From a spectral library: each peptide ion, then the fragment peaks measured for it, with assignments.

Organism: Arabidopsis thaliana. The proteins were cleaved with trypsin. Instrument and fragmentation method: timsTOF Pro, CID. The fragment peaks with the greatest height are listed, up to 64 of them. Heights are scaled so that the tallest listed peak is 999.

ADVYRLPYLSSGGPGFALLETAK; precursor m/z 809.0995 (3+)
(331.180 : 74)
(408.235 : 61) (b7++)
(411.226 : 73)
(425.119 : 110)
(446.241 : 96)
(448.249 : 131) (y4)
(449.216 : 80) (b4)
(475.767 : 72)
(490.280 : 63)
(523.829 : 92)
(523.844 : 80)
(524.338 : 61)
(532.321 : 138)
(537.798 : 69) (b9-NH3++)
(543.327 : 118) (y5-H2O)
(546.304 : 175) (b9++)
(561.331 : 206) (y5)
(571.826 : 87) (y12-H2O++)
(606.290 : 70)
(617.603 : 68)
(633.818 : 74)
(640.818 : 61)
(652.832 : 75) (b12-H2O++)
(653.357 : 114)
(653.839 : 90)
(674.412 : 224) (y6)
(708.696 : 90)
(710.851 : 86)
(718.399 : 181) (b6)
(718.422 : 95)
(732.401 : 73)
(737.419 : 67)
(745.454 : 434) (y7)
(767.406 : 101) (b15++)
(767.897 : 96)
(775.736 : 66)
(797.110 : 84)
(797.424 : 131) (b7-H2O)
(802.096 : 87)
(830.456 : 62)
(841.435 : 74)
(854.466 : 105) (y17++)
(859.446 : 85)
(892.528 : 185) (y8)
(901.455 : 62)
(905.434 : 92)
(924.490 : 136) (b18-NH3++)
(949.497 : 68)
(950.532 : 81)
(950.565 : 73)
(957.996 : 78)
(978.503 : 69) (b8)
(1045.614 : 72)
(1046.595 : 130) (y10)
(1046.601 : 556)
(1091.596 : 177) (b9)
(1103.619 : 332) (y11)
(1160.643 : 227) (y12)
(1247.659 : 251) (y13)
(1334.714 : 435) (y14)
(1958.051 : 323)
(2123.090 : 999) (y20-NH3)
(2406.282 : 791)
(2426.287 : 155)
Probability correct: 0.99

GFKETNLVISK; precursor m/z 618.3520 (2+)
(301.125 : 21)
(329.184 : 29) (internal TNL)
(333.197 : 28) (b3)
(345.140 : 23)
(347.233 : 58) (y3)
(347.242 : 34)
(382.211 : 37)
(383.230 : 31)
(412.231 : 44)
(431.250 : 34)
(434.245 : 21) (a4)
(440.217 : 31)
(444.236 : 54) (b4-H2O)
(445.741 : 20)
(458.222 : 22)
(462.244 : 29) (b4)
(463.237 : 23)
(469.284 : 25)
(483.321 : 24)
(506.601 : 22)
(507.309 : 114) (y9-H2O++)
(507.803 : 22) (y9-NH3++)
(523.756 : 41)
(524.815 : 23)
(540.298 : 32)
(557.304 : 28)
(559.396 : 33) (y5)
(581.345 : 26) (y10-NH3++)
(586.328 : 24)
(597.306 : 29)
(600.843 : 55)
(604.336 : 23)
(609.361 : 42) (parent-H2O++)
(609.856 : 51) (parent-NH3++)
(669.390 : 35)
(673.430 : 58) (y6)
(673.473 : 31)
(677.341 : 74) (b6)
(685.391 : 44)
(685.408 : 40)
(701.388 : 22)
(733.399 : 24)
(747.389 : 23)
(757.472 : 35)
(763.423 : 48)
(774.486 : 180) (y7)
(775.513 : 38)
(790.428 : 42) (b7)
(791.416 : 37)
(799.481 : 23)
(861.501 : 26)
(874.489 : 22)
(885.540 : 30)
(889.485 : 72) (b8)
(889.524 : 22)
(903.531 : 245) (y8)
(903.568 : 27)
(944.542 : 29)
(1002.594 : 21) (b9)
(1031.617 : 392) (y9)
(1031.652 : 127)
(1188.677 : 26)
(1235.642 : 77)
(1235.716 : 999) (parent)
Probability correct: 0.99